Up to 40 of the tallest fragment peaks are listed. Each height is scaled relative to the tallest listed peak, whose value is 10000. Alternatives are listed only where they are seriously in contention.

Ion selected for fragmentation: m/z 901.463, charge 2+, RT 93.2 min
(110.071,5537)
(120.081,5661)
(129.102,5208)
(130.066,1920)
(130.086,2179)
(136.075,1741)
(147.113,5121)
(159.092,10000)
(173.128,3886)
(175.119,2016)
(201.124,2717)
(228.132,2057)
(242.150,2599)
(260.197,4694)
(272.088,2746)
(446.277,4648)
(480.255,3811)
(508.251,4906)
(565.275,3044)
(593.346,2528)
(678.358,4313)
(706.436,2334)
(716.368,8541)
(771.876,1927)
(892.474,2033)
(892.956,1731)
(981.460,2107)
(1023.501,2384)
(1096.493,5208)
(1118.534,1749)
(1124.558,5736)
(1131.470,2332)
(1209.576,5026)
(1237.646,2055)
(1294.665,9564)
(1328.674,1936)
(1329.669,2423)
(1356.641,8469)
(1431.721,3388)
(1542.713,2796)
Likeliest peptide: GALEHGITSDDIFWLK
Probability correct: 0.99
Mods: none; Molecular formula: C83H124N20O25; Calculated monoisotopic mass: 1800.9046 Da; Explained intensity: 80%; Bond coverage: 11 of 15; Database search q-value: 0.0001; Source protein: Thioredoxin reductase 2, mitochondrial (Txnrd2, Q9Z0J5); Organism: Rattus norvegicus; Observed mass: 1800.911 Da; Residues the ladder does not order: G1-L3, T8-D10
Assigned peaks:
147.11	y1 +K
260.20	y2 +L
446.28	y3 +W
593.35	y4 +F
706.44	y5 +I
1124.56	y9
1237.65	y10 +I
1294.67	y11 +G
1431.72	y12 +H
716.37	y12²⁺
242.15	b3 +GAL
508.25	b5 +EH
565.28	b6 +G
678.36	b7 +I
981.46	b10 +TSD
1096.49	b11 +D
1209.58	b12 +I
1356.64	b13 +F
1542.71	b14 +W
771.88	b14²⁺
129.10	y1-H2O
130.09	y1-NH3
480.26	a5
892.96	prec-NH3²⁺
110.07	immonium H
120.08	immonium F
159.09	immonium W

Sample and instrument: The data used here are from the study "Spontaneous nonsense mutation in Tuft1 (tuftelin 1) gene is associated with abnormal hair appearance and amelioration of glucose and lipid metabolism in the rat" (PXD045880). The sample under study is from Rattus norvegicus. Conditions of this sample: strain: BXH6 recombinant inbred; material: liver; genotype: wild type. The protein sample was treated with trypsin for digestion. Precursors were fragmented using HCD; instrument: Orbitrap Exploris 480.